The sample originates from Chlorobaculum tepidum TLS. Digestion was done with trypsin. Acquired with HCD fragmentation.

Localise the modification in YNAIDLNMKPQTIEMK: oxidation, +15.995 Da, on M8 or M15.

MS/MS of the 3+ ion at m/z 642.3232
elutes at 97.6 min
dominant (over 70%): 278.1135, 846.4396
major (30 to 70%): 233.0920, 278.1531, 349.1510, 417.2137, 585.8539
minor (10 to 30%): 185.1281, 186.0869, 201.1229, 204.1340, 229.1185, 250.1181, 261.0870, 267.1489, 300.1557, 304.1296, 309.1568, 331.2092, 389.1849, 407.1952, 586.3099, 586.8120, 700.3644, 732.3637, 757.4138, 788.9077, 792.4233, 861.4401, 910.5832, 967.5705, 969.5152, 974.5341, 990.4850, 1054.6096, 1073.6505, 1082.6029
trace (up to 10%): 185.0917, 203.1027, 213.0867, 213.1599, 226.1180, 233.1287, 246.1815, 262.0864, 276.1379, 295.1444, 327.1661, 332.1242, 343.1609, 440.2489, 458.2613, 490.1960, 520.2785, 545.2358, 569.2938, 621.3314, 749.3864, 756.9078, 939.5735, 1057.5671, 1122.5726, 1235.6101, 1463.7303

So it is M8: YNAIDLNM[+15.9949]KPQTIEMK. Supporting ion data: y2 at 278.1531, y7 at 846.4396 and y8 at 974.5341. Fit: M8, not M15.

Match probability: 99%
Fragment assignments: 278.1135: b2, 846.4396: y7, 349.1510: b3, 278.1531: y2, 732.3637: y12++, 261.0870: b2-NH3, 974.5341: y8, 700.3644: y12-CH4SO++, 201.1229: internal-ID-CO, 186.0869: internal-NA, 300.1557: internal-AID, 389.1849: y3-H2O, 788.9077: y13++, 250.1181: a2, 309.1568: internal-PQT-H2O, 757.4138: y13-CH4SO++ M+1, 185.1281: internal-AI, 407.1952: y3, 229.1185: internal-ID, 276.1379: internal-M[+15.9949]K, 569.2938: internal-PQTIE, 343.1609: internal-DLN, 262.0864: internal-NM[+15.9949], 621.3314: y5, 490.1960: internal-DLNM[+15.9949], 520.2785: y4, 1235.6101: y10, 1057.5671: y9-CH4SO, 756.9078: y13-CH4SO++, 226.1180: internal-PQ, 1463.7303: y12, 440.2489: internal-PQTI, 327.1661: internal-PQT, 749.3864: y6, 332.1242: b3-NH3